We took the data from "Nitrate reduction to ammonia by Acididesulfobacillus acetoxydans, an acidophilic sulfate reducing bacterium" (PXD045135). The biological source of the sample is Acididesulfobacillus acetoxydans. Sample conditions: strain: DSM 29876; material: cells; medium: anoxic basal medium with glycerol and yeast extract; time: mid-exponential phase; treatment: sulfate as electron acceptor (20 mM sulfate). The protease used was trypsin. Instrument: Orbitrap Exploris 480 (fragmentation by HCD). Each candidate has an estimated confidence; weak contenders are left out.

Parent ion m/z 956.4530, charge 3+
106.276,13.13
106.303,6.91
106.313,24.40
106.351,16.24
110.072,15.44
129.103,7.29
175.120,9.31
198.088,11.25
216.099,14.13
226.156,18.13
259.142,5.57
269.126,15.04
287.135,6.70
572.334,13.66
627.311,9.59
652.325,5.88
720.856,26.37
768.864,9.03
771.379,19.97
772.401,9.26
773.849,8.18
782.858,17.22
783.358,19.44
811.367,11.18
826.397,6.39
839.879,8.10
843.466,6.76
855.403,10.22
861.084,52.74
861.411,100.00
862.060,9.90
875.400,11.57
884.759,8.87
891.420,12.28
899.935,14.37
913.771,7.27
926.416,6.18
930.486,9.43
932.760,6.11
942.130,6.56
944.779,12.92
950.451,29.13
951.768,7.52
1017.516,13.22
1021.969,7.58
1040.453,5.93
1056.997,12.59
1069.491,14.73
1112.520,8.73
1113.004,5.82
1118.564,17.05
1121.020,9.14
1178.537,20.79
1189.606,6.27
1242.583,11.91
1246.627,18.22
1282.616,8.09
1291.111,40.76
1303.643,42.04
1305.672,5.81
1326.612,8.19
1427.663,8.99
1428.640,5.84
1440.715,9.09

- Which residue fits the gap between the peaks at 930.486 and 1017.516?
  Difference 87.030, in line with serine (S) (residue mass 87.032).

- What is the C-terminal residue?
  R (arginine).

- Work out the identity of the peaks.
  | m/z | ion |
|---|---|
| 175.120 | y1 |
| 572.334 | y4 |
| 930.486 | y8 |
| 1017.516 | y9 |
| 1118.564 | y10 |
| 1189.606 | y11 |
| 1246.627 | y12 |
| 1303.643 | y13 |
| 652.325 | y13^2+ |
| 1440.715 | y14 |
| 720.856 | y14^2+ |
| 771.379 | y15^2+ |
| 899.935 | y17^2+ |
| 1056.997 | y20^2+ |
| 1121.020 | y21^2+ |
| 1178.537 | y22^2+ |
| 1242.583 | y23^2+ |
| 1291.111 | y24^2+ |
| 884.759 | y25^3+ |
| 913.771 | y26^3+ |
| 216.099 | b3 |
| 287.135 | b4 |
| 627.311 | b7 |
| 826.397 | b9 |
| 1069.491 | b11 |
| 1326.612 | b13 |
| 1427.663 | b14 |
| 782.858 | b15^2+ |
| 811.367 | b16^2+ |
| 839.879 | b17^2+ |
| 875.400 | b18^2+ |
| 891.420 | y17-NH3^2+ |
| 1112.520 | y21-NH3^2+ |
| 1282.616 | y24-NH3^2+ |
| 198.088 | b3-H2O |
| 269.126 | b4-H2O |
| 773.849 | b15-H2O^2+ |
| 259.142 | a4 |
| 950.451 | parent-H2O^3+ |
| 226.156 | int. PK |
| 110.072 | imm(H) |
| 783.358 | b15^2+ M+1 |

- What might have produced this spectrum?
  AGSAPKDQAQDQETHGGATSSAAEHFLR
Match probability: 99%
Alternative assignments: none